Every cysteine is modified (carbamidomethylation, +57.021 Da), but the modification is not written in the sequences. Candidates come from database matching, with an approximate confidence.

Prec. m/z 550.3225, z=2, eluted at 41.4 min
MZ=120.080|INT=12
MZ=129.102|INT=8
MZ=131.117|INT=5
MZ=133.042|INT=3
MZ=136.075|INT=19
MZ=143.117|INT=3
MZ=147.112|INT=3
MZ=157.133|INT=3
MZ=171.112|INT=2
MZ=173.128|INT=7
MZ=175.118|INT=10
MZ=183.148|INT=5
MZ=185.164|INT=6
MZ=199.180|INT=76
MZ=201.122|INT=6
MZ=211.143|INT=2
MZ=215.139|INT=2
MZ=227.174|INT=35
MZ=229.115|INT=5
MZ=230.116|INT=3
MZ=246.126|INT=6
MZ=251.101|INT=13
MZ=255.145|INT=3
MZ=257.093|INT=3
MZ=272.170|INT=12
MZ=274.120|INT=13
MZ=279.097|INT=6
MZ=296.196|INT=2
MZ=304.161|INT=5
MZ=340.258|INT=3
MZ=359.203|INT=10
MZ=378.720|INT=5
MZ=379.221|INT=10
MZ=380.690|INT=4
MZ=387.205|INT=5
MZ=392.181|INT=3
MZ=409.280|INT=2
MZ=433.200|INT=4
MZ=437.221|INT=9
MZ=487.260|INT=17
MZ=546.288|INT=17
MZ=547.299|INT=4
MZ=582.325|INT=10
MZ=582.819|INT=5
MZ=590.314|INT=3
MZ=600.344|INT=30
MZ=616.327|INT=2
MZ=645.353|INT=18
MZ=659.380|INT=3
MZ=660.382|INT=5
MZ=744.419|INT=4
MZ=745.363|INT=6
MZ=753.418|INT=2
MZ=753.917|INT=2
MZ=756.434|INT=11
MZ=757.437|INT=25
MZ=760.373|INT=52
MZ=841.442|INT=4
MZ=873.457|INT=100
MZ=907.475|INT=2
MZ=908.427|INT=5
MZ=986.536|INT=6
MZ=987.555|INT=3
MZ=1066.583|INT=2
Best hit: LILCLQSPR (confidence 0.90)
Chemical formula: C48H86N14O13S; Calculated monoisotopic mass: 1098.6220 Da; Cleavages seen: 8 of 8; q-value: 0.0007; Source protein: Importin N-terminal domain-containing protein (imb-1, Q9BIB8); Protein positions: 706-714; Order taken from the database: none
Fragment matches:
| m/z | ion |
|---|---|
| 133.04 | immonium C(cam) |
| 175.12 | y1 |
| 199.18 | a2 |
| 227.17 | b2 |
| 246.13 | int. LC-CO |
| 255.15 | y2-NH3 |
| 272.17 | y2 |
| 274.12 | int. LC |
| 340.26 | b3 |
| 359.20 | y3 |
| 380.69 | y6^2 |
| 387.21 | int. ILC |
| 487.26 | y4 |
| 600.34 | y5 |
| 760.37 | y6 |
| 873.46 | y7 |
| 986.54 | y8 |

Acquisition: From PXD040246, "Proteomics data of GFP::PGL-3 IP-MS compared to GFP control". Origin (species): Caenorhabditis elegans. Sample details: material: embryos; treatment: heat stress (26 °C); extract: GFP-Trap immunoprecipitation. Enzymatic digestion was performed using trypsin. Instrument used: Orbitrap Exploris 480. Fragmentation used: HCD.